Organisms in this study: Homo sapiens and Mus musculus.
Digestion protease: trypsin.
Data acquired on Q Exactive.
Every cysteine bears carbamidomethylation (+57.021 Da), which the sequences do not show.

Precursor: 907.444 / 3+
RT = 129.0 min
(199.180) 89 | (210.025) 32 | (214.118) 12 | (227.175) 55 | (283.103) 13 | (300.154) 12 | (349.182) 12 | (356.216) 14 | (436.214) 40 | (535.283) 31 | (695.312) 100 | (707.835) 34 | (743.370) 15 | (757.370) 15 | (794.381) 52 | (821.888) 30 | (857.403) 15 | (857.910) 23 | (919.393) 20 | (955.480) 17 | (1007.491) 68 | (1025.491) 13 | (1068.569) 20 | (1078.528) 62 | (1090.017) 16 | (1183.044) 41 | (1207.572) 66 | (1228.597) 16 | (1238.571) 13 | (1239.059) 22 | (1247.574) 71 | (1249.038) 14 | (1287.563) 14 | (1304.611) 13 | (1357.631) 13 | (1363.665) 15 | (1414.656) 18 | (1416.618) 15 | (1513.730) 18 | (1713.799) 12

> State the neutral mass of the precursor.
2719.310 Da, calculated as (m/z − 1.00728) × 3.

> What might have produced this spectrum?
LLEGEEQRLCEGVEAVNVCVSSSR
P(correct): 90%
Close rivals: none found

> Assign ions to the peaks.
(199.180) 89 a2 | (210.025) 32 ? | (214.118) 12 int. VN | (227.175) 55 b2 | (283.103) 13 ? | (300.154) 12 int. LEG | (349.182) 12 y3 | (356.216) 14 b3 | (436.214) 40 y4 | (535.283) 31 y5 | (695.312) 100 y6 | (707.835) 34 b12^2 | (743.370) 15 ? | (757.370) 15 b13^2 | (794.381) 52 y7 | (821.888) 30 b14^2 | (857.403) 15 b15^2 | (857.910) 23 b15^2 isotope | (919.393) 20 ? | (955.480) 17 b8 | (1007.491) 68 y9 | (1025.491) 13 y18^2 | (1068.569) 20 b9 | (1078.528) 62 y10 | (1090.017) 16 y19^2 | (1183.044) 41 y21^2 | (1207.572) 66 y11 | (1228.597) 16 b10 | (1238.571) 13 y22-18^2 | (1239.059) 22 y22-17^2 | (1247.574) 71 y22^2 | (1249.038) 14 ? | (1287.563) 14 ? | (1304.611) 13 ? | (1357.631) 13 b11 | (1363.665) 15 y13 | (1414.656) 18 b12 | (1416.618) 15 ? | (1513.730) 18 b13 | (1713.799) 12 b15

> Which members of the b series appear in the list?
b2, b3, b8, b9, b10, b11, b12, b13, b14 and b15.

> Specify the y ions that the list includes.
y3, y4, y5, y6, y7, y9, y10, y11, y13, y18, y19, y21 and y22.

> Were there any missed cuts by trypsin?
1 missed: after R8.

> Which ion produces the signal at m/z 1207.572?
The identity of the m/z 1207.572 peak is y11: the last 11 residues (EAVNVCVSSSR), charge 1+.